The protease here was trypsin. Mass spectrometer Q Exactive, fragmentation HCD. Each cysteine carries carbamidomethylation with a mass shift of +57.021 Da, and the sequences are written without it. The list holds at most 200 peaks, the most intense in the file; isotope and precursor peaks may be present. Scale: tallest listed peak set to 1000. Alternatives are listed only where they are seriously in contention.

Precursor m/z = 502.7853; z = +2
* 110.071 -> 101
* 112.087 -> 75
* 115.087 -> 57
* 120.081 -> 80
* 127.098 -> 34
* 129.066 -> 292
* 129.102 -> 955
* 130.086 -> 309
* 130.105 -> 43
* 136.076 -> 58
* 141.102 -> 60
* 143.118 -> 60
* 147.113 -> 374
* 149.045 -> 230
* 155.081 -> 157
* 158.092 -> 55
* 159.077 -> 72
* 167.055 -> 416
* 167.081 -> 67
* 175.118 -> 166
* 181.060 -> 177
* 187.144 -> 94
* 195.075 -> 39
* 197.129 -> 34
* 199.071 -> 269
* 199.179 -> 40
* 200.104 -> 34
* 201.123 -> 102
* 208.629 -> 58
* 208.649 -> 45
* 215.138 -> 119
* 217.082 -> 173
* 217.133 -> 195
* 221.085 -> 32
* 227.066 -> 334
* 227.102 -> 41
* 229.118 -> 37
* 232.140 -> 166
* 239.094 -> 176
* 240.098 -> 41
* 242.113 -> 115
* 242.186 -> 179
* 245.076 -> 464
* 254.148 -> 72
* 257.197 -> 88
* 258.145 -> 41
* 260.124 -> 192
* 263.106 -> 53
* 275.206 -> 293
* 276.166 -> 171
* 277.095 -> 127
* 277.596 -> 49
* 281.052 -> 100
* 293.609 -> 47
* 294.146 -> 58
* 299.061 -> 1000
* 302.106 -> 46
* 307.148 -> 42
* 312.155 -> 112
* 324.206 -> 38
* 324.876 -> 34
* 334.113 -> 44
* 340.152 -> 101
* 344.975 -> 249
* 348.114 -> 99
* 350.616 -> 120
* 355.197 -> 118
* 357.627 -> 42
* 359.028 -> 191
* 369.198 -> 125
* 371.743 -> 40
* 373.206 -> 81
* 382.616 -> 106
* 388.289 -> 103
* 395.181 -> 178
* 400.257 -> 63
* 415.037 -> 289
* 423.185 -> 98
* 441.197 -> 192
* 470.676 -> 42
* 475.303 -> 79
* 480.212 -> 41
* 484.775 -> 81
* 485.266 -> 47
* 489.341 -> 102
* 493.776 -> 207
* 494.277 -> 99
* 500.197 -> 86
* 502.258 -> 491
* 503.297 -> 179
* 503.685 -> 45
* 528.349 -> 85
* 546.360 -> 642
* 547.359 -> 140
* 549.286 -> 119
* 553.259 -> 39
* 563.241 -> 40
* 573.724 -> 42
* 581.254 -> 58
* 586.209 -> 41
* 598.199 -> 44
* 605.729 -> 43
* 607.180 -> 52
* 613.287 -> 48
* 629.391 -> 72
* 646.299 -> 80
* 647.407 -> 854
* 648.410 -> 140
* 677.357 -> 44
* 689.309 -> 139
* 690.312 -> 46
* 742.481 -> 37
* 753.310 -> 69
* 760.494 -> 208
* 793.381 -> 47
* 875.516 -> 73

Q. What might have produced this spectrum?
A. EDLTGTLKK
Conf.: very strong, 99%

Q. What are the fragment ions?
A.
129.102 → y1-H2O
130.086 → y1-NH3
130.105 → y1-H2O M+1
147.113 → y1
217.082 → a2
227.066 → b2-H2O
242.113 → internal TGT-H2O
245.076 → b2
257.197 → y2-H2O
260.124 → internal TGT
275.206 → y2
324.206 → y6^2
340.152 → b3-H2O
371.743 → y7-H2O^2
373.206 → internal LTGT
388.289 → y3
400.257 → internal GTLK
441.197 → b4-H2O
489.341 → y4
493.776 → prec-H2O^2
494.277 → prec-H2O^2 M+1
528.349 → y5-H2O
546.360 → y5
547.359 → y5 M+1
629.391 → y6-H2O
647.407 → y6
648.410 → y6 M+1
742.481 → y7-H2O
760.494 → y7
875.516 → y8